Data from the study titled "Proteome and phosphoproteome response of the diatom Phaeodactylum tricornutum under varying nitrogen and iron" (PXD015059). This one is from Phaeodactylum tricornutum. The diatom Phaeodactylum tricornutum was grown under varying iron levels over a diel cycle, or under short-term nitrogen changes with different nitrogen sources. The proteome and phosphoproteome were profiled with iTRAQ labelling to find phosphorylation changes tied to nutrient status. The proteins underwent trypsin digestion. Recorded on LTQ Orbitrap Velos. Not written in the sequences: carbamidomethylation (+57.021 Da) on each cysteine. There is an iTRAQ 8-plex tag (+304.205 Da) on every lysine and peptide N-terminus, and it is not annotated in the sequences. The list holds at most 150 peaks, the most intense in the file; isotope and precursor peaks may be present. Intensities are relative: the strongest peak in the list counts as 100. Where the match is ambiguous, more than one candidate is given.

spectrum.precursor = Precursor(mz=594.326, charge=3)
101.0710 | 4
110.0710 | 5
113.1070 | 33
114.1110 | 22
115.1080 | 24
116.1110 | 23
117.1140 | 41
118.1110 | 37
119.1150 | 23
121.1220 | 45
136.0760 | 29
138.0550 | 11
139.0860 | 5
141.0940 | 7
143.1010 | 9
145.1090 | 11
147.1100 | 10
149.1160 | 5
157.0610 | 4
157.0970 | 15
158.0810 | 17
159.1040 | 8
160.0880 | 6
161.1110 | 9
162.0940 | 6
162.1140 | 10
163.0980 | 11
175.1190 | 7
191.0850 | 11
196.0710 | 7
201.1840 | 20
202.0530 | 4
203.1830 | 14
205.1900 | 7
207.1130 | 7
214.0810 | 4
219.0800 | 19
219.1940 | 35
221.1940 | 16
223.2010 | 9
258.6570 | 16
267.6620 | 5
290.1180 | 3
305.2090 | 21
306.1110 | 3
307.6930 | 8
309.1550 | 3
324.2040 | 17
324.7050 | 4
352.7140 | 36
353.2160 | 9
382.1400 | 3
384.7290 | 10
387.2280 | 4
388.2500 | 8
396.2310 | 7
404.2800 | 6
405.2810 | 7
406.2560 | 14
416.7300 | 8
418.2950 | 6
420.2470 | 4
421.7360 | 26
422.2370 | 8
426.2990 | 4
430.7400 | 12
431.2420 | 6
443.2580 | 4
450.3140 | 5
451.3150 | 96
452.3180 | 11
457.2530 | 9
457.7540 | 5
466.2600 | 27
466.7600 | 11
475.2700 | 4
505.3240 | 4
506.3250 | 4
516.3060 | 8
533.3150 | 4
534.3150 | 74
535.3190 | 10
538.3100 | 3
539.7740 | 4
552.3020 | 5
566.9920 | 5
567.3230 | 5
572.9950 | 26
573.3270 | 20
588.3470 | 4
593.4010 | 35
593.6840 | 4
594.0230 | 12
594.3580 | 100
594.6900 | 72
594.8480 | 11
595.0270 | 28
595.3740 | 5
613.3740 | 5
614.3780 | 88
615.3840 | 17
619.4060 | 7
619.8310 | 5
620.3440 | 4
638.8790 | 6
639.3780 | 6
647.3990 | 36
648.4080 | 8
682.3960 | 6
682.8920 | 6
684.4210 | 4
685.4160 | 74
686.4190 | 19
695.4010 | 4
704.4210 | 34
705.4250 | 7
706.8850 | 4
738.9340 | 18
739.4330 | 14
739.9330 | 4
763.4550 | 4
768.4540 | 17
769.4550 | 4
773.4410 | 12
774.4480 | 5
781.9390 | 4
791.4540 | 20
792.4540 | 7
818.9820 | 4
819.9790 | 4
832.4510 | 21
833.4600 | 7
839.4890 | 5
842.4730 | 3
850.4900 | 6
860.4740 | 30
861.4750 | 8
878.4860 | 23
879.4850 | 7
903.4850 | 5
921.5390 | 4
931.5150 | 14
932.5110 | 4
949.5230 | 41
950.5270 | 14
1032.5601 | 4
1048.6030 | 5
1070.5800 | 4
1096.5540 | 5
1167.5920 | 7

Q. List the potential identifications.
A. TQIGSSAM(ox)AYK
Probability correct: 99%

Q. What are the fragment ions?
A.
imm Q 101.0710
reporter 113.1070
reporter 114.1110
reporter 115.1080
reporter 116.1110
reporter 117.1140
reporter 118.1110
reporter 119.1150
reporter 121.1220
imm Y 136.0760
internal-AM(ox)-CO 191.0850
internal-AM(ox) 219.0800
internal-AM(ox)A 290.1180
cleaved tag 305.2090
internal-SAM(ox) 306.1110
y2^2+ 307.6930
internal-M(ox)AY 382.1400
y4-CH4SO^2+ 384.7290
b1 406.2560
y4^2+ 416.7300
y1 451.3150
y1 isotope 452.3180
b2-H2O 516.3060
b2 534.3150
b2 isotope 535.3190
prec-CH4SO^3+ 572.9950
prec-CH4SO^3+ isotope 573.3270
y2 614.3780
y2 isotope 615.3840
a3 619.4060
b3 647.3990
b3 isotope 648.4080
y3 685.4160
y3 isotope 686.4190
b4 704.4210
b4 isotope 705.4250
a5 763.4550
y4-CH4SO 768.4540
y4-CH4SO isotope 769.4550
b5-H2O 773.4410
b5-H2O isotope 774.4480
b5 791.4540
b5 isotope 792.4540
y4 832.4510
y4 isotope 833.4600
y5-CH4SO 839.4890
a6 850.4900
b6-H2O 860.4740
b6-H2O isotope 861.4750
b6 878.4860
b6 isotope 879.4850
y5 903.4850
b7-H2O 931.5150
b7-H2O isotope 932.5110
b7 949.5230
b7 isotope 950.5270
b8-CH4SO 1032.5601
y8-CH4SO 1070.5800
b8 1096.5540
b9 1167.5920